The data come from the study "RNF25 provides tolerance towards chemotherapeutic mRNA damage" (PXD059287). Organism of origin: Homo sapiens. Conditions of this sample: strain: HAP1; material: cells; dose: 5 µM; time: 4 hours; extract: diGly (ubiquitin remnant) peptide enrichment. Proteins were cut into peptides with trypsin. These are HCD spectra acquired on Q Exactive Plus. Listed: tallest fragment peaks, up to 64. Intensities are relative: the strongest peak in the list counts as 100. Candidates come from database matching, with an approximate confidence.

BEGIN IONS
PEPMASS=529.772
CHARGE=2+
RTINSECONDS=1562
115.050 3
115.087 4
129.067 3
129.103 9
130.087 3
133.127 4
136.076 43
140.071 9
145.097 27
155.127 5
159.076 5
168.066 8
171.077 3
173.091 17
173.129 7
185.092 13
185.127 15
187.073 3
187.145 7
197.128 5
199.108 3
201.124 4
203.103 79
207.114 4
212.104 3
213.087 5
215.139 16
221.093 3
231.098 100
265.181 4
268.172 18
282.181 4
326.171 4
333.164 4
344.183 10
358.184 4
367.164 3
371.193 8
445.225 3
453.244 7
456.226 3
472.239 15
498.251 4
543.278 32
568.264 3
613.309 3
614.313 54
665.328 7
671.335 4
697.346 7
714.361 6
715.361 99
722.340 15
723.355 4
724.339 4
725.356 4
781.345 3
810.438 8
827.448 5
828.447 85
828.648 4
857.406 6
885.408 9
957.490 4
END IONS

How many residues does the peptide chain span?
10 residues long.

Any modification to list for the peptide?
Yes, this peptide carries a heavy SILAC label on R10.

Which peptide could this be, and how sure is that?
TELTAATGER[+10.0083]
ID confidence: near certain, 99%

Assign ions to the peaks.
int TA-CO	145.097
int TG	159.076
int TA	173.091
y1+	185.127
int GE	187.073
int LT-CO	187.145
int LT-H2O	197.128
a2+	203.103
b2-H2O+	213.087
int LT	215.139
b2+	231.098
b3-H2O+	326.171
b3+	344.183
y7++	358.184
y3+	371.193
b4+	445.225
y4+	472.239
b5-H2O+	498.251
y5+	543.278
y6+	614.313
y7-H2O+	697.346
y7+	715.361
y8-H2O+	810.438
y8+	828.447
y9+	957.490

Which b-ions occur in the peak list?
b2, b3 and b4.

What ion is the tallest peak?
Ion b2+ is the peak at m/z 231.098: the first 2 residues (TE), charge 1+.

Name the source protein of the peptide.
Disco-interacting protein 2 homolog B (DIP2B, Q9P265), residues 1444 to 1453.